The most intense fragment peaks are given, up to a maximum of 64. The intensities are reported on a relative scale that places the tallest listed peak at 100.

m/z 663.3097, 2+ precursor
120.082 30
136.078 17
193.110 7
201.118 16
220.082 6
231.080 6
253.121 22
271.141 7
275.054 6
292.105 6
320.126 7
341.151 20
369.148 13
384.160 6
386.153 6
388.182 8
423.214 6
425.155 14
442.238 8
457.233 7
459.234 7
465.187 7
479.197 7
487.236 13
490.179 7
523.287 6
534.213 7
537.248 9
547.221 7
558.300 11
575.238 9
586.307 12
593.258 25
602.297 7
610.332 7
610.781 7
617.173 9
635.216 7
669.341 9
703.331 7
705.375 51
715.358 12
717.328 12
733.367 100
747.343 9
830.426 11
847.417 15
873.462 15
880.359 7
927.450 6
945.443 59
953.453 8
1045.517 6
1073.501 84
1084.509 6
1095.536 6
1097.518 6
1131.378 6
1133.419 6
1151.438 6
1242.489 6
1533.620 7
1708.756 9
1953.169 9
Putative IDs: {"DLNRSFPDQFS": "99%"}
Mods: none
Chemical formula: C58H84N16O20
Theoretical neutral mass: 1324.6048 Da
Share of listed intensity explained: 44%
Bonds covered: 6 of 10
Protein match: Carboxypeptidase D (CPD, O75976)
Residues: 215-225
Precursor neutral mass: 1324.605 Da
Assignments: 120.082 -> immonium F, 253.121 -> y2, 537.248 -> b9 2+, 575.238 -> y5-H2O, 593.258 -> y5, 610.781 -> b10 2+, 715.358 -> b6-H2O, 733.367 -> b6, 830.426 -> b7, 927.450 -> b8-H2O, 945.443 -> b8, 1073.501 -> b9, 1097.518 -> y9

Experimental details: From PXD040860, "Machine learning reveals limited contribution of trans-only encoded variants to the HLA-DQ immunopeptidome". Taxonomy: Homo sapiens. Experimental condition: run type: fraction series; strain: IHW09004; material: HLA-homozygous B lymphoblastoid cells; medium: RPMI with 15% fetal bovine serum and sodium pyruvate; extract: HLA-DQ-bound peptides (SPVL3 antibody affinity eluate); fraction: RP-HPLC fraction 20. Data were acquired on peptides that had not been treated with a protease. Recorded on TripleTOF 5600.